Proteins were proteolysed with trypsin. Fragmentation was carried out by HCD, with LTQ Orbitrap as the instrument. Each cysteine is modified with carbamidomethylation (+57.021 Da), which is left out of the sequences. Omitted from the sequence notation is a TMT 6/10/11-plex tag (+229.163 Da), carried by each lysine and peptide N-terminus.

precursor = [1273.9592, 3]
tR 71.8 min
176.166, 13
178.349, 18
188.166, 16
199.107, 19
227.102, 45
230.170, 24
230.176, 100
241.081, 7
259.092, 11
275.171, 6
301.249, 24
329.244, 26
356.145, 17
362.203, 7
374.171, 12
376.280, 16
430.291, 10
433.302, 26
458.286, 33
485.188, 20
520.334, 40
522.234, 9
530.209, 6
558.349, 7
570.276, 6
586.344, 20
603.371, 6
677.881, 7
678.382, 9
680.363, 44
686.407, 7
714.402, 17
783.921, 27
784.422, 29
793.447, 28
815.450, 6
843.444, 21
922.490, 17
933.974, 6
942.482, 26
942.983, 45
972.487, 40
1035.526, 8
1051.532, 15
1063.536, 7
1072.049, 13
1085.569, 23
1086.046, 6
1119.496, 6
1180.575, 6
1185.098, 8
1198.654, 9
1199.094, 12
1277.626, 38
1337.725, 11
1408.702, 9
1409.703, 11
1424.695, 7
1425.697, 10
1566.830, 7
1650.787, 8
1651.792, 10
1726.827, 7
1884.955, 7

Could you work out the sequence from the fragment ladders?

Taking the precursor at m/z 1273.9592 with its charge of 3+, we get a neutral mass of 3818.856 Da.

y fragments, read from the C-terminus, starting with one water and one proton (19.018):
y1 376.280: +357.262 = K(+229.16)
y2 433.302: +57.022 = G
y3 520.334: +87.032 = S
y4 680.363: +160.029 = C(+57.02)
y5 793.447: +113.084 = L/I
y6 922.490: +129.043 = E
y7 1051.532: +129.042 = E
y8 1180.575: +129.043 = E
y9 1277.626: +97.051 = P
y10 1424.695: +147.069 = F
y12 1650.787: +226.092 = maybe E + P; order not shown
Delta (MH+ - last y): 2169.08 = a stretch of undetermined residues

The b series is read from the N-terminus and starts from a proton (1.007):
b1 329.244: +328.237 = V with the terminal +229.16
b2 458.286: +129.042 = E
b3 586.344: +128.058 = Q
b4 714.402: +128.058 = Q
b5 843.444: +129.042 = E
b6 972.487: +129.043 = E
b7 1085.569: +113.082 = L/I
b8 1198.654: +113.085 = L/I
b? 1566.830: +368.176 = a stretch of undetermined residues

b 1566.830 plus y 1650.787 differs from the neutral mass plus two protons by 603.25 = a stretch of undetermined residues

From these steps alone: VEQQEELL<gap 368.176><gap 603.25><gap 226.092>FPEEELCSGK. L stands for leucine or isoleucine, which have the same mass.

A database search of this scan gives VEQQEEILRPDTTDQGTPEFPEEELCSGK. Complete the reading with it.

368.176: RPD, 368.181 by calculation
603.25: TTDQGT, 603.250 by calculation
226.092: PE, 226.095 by calculation
The whole peptide comes to 3818.856 Da, against 3818.856 measured.

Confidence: near certain
Annotation: 942.983 b14++ isotope, 227.102 PE internal, 680.363 y4+, 972.487 b6+, 520.334 y3+, 1277.626 y9+, 458.286 b2+, 784.422 b11++ isotope, 793.447 y5+, 783.921 b11++, 433.302 y2+, 329.244 b1+, 942.482 b14++, 301.249 a1+, 230.170 tag ion, 1085.569 b7+, 843.444 b5+, 586.344 b3+, 485.188 PEEE internal, 199.107 TP internal, 922.490 y6+, 714.402 b4+, 356.145 PEE internal, 376.280 y1+, 1051.532 y7+, 374.171 PEF internal, 1337.725 b9-NH3+, 259.092 EE internal, 430.291 a2+, 1425.697 y10+ isotope, 1651.792 y12+ isotope, 1198.654 b8+, 678.382 b9++ isotope, 1650.787 y12+, 1424.695 y10+, 558.349 a3+, 686.407 a4+, 677.881 b9++, 241.081 EE-H2O internal, 1566.830 b11+, 933.974 b14-NH3++, 815.450 a5+, 530.209 PDTTD internal, 1180.575 y8+